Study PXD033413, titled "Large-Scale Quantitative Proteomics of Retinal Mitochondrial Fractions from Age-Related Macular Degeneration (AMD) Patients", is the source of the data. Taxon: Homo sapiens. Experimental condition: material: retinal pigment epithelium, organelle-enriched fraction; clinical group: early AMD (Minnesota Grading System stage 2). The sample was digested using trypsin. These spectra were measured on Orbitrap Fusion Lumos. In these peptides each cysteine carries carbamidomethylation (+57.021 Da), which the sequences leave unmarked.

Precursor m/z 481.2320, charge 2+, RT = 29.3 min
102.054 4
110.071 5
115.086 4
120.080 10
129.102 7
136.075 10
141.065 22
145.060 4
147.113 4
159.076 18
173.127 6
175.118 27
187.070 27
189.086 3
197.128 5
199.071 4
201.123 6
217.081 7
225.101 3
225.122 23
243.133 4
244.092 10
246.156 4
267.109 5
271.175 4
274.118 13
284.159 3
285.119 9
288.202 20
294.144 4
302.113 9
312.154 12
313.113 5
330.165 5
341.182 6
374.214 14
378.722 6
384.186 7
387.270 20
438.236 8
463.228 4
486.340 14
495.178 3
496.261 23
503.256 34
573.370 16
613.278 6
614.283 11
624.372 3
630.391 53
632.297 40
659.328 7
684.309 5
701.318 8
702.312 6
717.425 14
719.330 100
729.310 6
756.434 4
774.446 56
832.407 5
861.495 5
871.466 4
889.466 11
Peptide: [+42.0106]-SLSEEQAR
Probability: 99%
Modifications: acetylation on the N-terminus; Formula: C38H64N12O17; Monoisotopic mass: 960.4512 Da; Intensity explained: 36%; Protein: Rod cGMP-specific 3',5'-cyclic phosphodiesterase subunit beta (PDE6B, P35913); Protein's organism: Homo sapiens; Neutral mass: 960.449 Da
Assigned peaks: 175.118 -> y1; 246.156 -> y2; 374.214 -> y3; 503.256 -> y4; 632.297 -> y5; 719.330 -> y6; 832.407 -> y7; 243.133 -> b2; 330.165 -> b3; 614.283 -> y5-H2O; 701.318 -> y6-H2O; 225.122 -> b2-H2O; 312.154 -> b3-H2O; 102.054 -> a1
Further peaks fit a co-eluting peptide: ADGSGSVVLR (2+), giving 187.070 -> b2; 244.092 -> b3; 288.202 -> y2; 387.270 -> y3; 486.340 -> y4; 573.370 -> y5; 630.391 -> y6; 717.425 -> y7; 774.446 -> y8; 889.466 -> y9